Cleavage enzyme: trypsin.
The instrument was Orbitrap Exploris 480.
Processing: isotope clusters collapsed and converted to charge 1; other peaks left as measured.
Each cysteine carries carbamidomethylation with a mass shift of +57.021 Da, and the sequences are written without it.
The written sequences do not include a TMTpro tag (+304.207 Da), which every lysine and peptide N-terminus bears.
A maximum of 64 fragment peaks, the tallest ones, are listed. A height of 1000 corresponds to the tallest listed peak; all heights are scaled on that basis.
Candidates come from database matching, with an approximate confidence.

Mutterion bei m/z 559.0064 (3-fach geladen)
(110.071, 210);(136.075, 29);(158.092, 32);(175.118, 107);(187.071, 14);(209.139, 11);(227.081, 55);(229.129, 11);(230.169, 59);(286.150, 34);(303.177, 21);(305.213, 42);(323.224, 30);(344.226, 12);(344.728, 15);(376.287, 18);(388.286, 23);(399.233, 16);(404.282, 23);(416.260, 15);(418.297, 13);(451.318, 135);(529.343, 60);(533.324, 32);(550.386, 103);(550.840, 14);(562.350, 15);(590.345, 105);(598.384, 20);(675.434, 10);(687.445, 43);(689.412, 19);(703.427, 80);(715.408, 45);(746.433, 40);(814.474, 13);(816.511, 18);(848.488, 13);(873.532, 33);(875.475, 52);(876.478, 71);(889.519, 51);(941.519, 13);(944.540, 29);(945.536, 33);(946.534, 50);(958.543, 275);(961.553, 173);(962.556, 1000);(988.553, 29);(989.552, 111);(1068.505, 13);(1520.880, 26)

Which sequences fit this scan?
IDGVGELHVK (prob. 99%)

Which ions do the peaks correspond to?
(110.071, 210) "imm. H";(136.075, 29) "?";(158.092, 32) "?";(175.118, 107) "?";(187.071, 14) "?";(209.139, 11) "?";(227.081, 55) "?";(229.129, 11) "?";(230.169, 59) "?";(286.150, 34) "?";(303.177, 21) "?";(305.213, 42) "whole tag";(323.224, 30) "?";(344.226, 12) "y3++";(344.728, 15) "?";(376.287, 18) "?";(388.286, 23) "?";(399.233, 16) "?";(404.282, 23) "?";(416.260, 15) "?";(418.297, 13) "b1+";(451.318, 135) "y1+";(529.343, 60) "?";(533.324, 32) "b2+";(550.386, 103) "y2+";(550.840, 14) "?";(562.350, 15) "a3+";(590.345, 105) "b3+";(598.384, 20) "?";(675.434, 10) "?";(687.445, 43) "y3+";(689.412, 19) "b4+";(703.427, 80) "?";(715.408, 45) "?";(746.433, 40) "b5+";(814.474, 13) "?";(816.511, 18) "?";(848.488, 13) "?";(873.532, 33) "?";(875.475, 52) "b6+";(876.478, 71) "?";(889.519, 51) "?";(941.519, 13) "?";(944.540, 29) "?";(945.536, 33) "?";(946.534, 50) "?";(958.543, 275) "?";(961.553, 173) "?";(962.556, 1000) "?";(988.553, 29) "b7+";(989.552, 111) "?";(1068.505, 13) "?";(1520.880, 26) "?"

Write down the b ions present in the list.
b1, b2, b3, b4, b5, b6 and b7.

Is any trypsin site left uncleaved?
Zero.